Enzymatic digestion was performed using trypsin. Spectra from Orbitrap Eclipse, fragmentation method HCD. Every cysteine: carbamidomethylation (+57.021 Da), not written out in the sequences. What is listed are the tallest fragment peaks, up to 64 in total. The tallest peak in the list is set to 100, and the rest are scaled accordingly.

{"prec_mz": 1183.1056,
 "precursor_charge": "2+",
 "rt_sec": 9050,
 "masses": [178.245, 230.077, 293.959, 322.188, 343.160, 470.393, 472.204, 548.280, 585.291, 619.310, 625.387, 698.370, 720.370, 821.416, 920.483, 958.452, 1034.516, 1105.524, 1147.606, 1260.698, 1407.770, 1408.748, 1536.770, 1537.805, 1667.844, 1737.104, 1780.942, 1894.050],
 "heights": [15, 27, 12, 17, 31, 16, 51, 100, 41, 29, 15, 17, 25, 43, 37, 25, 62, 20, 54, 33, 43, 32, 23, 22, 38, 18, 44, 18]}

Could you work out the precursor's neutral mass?
Taking the proton mass 1.00728 off the m/z and then multiplying by 2 gives 2364.197 Da.

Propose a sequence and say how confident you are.
NDIEILMEFLLNVTTAPEFR
Estimated confidence: near certain, 99%

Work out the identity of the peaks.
{"322.188": "y2", "548.280": "y4", "619.310": "y5", "720.370": "y6", "821.416": "y7", "920.483": "y8", "1034.516": "y9", "1147.606": "y10", "1260.698": "y11", "1407.770": "y12", "1667.844": "y14", "1780.942": "y15", "230.077": "b2", "343.160": "b3", "472.204": "b4", "585.291": "b5", "698.370": "b6", "958.452": "b8", "1105.524": "b9"}

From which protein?
Cytochrome b-c1 complex subunit 2, mitochondrial (LOC100750822, G3IGA2), residues 128 to 147.

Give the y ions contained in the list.
y2, y4, y5, y6, y7, y8, y9, y10, y11, y12, y14 and y15.

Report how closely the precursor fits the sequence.
By calculation the m/z is 1183.1090, which means an error of -2.9 ppm.